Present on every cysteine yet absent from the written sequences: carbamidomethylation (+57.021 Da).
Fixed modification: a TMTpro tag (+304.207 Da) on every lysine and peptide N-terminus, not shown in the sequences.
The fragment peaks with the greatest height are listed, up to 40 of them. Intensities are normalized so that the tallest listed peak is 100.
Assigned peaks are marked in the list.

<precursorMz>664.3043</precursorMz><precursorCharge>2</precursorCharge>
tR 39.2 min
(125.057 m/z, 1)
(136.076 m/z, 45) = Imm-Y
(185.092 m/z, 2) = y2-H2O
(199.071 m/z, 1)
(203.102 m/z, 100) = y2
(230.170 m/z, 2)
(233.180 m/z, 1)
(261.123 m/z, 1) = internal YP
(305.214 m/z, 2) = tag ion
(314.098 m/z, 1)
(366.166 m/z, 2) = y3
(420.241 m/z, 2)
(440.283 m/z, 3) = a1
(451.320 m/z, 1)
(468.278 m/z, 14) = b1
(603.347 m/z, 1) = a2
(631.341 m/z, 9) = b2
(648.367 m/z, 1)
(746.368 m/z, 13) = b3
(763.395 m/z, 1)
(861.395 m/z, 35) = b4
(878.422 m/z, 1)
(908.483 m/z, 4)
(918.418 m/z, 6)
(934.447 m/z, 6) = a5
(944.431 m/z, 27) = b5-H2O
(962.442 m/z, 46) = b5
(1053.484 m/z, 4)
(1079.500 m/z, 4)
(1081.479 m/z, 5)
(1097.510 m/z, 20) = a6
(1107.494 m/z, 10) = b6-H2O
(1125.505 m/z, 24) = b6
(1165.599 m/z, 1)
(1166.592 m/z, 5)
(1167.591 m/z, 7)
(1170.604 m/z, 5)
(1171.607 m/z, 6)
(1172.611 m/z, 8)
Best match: YYDDTYPS
Conf.: 0.99
Could also be: none close
Formula: C55[13C]7H83N9[15N]2O21; Precursor mass error: -0.0 ppm; Share of listed intensity explained: 84%; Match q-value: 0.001; Organism: Mus musculus; Order not shown by the fragments: P7-S8

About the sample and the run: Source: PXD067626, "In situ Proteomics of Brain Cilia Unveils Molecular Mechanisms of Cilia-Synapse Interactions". The sample analysed here came from Mus musculus. Proteins were cut into peptides with trypsin. Fragmentation was carried out by HCD.